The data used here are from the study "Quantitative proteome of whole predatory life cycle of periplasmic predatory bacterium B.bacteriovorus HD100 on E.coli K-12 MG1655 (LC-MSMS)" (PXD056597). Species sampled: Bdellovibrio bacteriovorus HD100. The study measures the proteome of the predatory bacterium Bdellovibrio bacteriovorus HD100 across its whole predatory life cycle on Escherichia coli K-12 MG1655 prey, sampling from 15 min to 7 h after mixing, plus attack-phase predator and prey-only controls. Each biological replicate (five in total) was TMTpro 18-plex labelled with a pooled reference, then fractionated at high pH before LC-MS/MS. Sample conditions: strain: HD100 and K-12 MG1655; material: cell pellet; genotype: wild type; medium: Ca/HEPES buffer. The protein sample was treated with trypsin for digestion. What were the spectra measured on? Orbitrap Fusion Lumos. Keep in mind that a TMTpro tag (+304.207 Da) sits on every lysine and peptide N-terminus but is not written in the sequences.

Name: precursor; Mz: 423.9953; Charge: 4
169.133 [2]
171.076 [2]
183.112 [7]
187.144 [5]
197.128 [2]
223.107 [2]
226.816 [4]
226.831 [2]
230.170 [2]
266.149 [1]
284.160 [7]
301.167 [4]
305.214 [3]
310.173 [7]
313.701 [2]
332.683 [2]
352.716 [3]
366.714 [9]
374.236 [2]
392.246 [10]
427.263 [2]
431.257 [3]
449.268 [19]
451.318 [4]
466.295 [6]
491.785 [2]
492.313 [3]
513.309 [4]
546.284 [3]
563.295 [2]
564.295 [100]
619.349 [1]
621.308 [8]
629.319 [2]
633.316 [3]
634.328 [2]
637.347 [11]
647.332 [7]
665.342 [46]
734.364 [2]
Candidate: AHILNEMEK
Chance of being right: 90%
Chemical formula: C62[13C]14H127N15[15N]4O21S
Monoisotopic mass: 1691.9526 Da
Precursor error: -0.3 ppm
Share of listed intensity explained: 5%
Bond coverage: 5 of 8
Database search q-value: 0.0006
Precursor neutral mass: 1691.952 Da
Residues whose order the peaks leave open: A1-H2, L4-N5, M7-E8
Fragment assignments:
305.214  intact tag
313.701  b3^2
427.263  b5^2
451.318  y1
491.785  b6^2
513.309  b2